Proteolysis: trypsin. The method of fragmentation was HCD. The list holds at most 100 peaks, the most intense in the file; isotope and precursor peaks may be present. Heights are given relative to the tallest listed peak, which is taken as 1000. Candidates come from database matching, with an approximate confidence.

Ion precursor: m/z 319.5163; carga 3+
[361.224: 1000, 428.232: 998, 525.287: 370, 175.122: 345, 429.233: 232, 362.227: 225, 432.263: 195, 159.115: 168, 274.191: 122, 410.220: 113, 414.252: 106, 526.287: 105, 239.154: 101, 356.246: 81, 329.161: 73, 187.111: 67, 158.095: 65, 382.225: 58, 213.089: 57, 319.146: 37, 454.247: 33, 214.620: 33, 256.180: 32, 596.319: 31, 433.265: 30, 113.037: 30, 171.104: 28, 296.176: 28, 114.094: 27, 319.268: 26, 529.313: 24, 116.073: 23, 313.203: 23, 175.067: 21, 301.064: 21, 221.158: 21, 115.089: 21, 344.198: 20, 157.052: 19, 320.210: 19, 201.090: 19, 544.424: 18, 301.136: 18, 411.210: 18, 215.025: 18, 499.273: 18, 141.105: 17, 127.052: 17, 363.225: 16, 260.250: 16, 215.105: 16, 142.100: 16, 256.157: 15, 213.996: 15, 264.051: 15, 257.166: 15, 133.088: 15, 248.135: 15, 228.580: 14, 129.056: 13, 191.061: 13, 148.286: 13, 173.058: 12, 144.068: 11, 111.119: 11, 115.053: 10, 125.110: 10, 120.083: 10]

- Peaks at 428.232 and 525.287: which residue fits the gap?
  The interval measures 97.055 and matches proline (P), residue mass 97.053.

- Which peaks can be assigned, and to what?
  120.083 [b2-NH3 2+], 158.095 [y1-NH3], 159.115 [internal SV-CO], 173.058 [internal GD], 175.122 [y1], 187.111 [internal SV], 213.089 [internal DP], 214.620 [b4 2+], 239.154 [b2-NH3], 256.157 [y5-H2O 2+], 256.180 [b2], 257.166 [y2-NH3], 274.191 [y2], 296.176 [b3-NH3], 313.203 [b3], 329.161 [internal RGD], 344.198 [y3-NH3], 361.224 [y3], 362.227 [y3 M+1], 410.220 [b4-H2O], 414.252 [y4-H2O], 428.232 [b4], 429.233 [b4 M+1], 432.263 [y4], 433.265 [y4 M+1], 525.287 [b5], 526.287 [b5 M+1], 529.313 [y5], 596.319 [b6]

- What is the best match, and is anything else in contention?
  VRGDPASVR
Certainty: almost certain
Lower-ranked matches: none